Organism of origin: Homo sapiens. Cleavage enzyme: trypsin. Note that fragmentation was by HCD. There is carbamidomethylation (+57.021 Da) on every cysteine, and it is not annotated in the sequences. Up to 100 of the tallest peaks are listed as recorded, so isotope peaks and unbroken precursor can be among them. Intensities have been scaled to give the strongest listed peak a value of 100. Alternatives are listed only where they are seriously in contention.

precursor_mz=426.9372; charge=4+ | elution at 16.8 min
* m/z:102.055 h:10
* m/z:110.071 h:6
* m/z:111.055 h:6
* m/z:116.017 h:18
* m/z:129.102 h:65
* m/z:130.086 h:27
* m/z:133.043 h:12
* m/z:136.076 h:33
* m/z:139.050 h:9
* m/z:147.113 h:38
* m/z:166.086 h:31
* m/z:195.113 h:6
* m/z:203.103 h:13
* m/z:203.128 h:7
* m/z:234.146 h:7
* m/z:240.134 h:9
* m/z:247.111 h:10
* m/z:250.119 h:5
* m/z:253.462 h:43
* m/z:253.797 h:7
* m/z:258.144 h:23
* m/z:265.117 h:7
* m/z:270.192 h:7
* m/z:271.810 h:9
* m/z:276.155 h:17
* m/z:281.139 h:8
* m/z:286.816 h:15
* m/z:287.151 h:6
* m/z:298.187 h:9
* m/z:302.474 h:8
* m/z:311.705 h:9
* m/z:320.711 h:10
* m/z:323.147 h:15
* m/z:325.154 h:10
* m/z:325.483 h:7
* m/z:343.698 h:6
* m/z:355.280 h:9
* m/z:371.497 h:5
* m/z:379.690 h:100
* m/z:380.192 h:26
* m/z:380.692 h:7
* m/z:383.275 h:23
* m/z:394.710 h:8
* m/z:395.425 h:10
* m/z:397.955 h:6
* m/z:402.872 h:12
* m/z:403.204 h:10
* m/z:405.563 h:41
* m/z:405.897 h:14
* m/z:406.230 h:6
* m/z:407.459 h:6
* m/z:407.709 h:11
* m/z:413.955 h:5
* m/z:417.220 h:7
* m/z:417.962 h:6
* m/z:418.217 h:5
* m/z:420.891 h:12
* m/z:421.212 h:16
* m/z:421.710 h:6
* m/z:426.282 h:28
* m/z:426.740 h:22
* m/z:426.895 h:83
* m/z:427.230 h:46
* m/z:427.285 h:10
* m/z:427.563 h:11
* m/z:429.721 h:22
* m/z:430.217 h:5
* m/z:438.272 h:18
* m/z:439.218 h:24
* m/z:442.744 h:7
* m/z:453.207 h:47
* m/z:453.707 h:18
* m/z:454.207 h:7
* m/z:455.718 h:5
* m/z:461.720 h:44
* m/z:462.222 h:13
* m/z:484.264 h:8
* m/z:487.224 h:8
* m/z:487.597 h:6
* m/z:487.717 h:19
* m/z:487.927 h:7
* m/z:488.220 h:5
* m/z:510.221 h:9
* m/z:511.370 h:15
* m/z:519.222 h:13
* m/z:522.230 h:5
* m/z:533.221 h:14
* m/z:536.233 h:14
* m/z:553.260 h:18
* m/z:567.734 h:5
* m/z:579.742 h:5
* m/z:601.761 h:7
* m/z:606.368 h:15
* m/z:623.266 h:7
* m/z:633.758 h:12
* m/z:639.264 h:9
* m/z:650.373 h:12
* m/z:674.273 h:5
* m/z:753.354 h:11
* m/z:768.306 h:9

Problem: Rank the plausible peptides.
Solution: LGRRCDM[Oxidation]CSNYEK, very strong

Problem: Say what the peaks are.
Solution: 102.055 E immonium | 129.102 y1-H2O+ | 130.086 y1-NH3+ | 133.043 C(cam) immonium | 136.076 Y immonium | 147.113 y1+ | 253.462 b6+++ | 253.797 b6+++ 13C | 258.144 y2-H2O+ | 276.155 y2+ | 302.474 b7+++ | 379.690 b6++ | 380.192 b6++ 13C | 380.692 b6++ 13C2 | 421.212 y3-H2O+ | 439.218 y3+ | 453.207 b7++ | 453.707 b7++ 13C | 454.207 b7++ 13C2 | 533.221 b8++ | 536.233 y4-NH3+ | 553.260 y4+ | 567.734 b9-H2O++ | 623.266 y5-NH3+ | 633.758 b10++

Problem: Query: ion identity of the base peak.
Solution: The identity of the m/z 379.690 peak is b6++: the first 6 residues (LGRRCD), charge 2+.

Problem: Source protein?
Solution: Rab GTPase-binding effector protein 1 (RABEP1, Q15276), residues 529 to 541.

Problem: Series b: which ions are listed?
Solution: b6, b7, b8 and b10.

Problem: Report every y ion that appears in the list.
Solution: y1, y2, y3 and y4.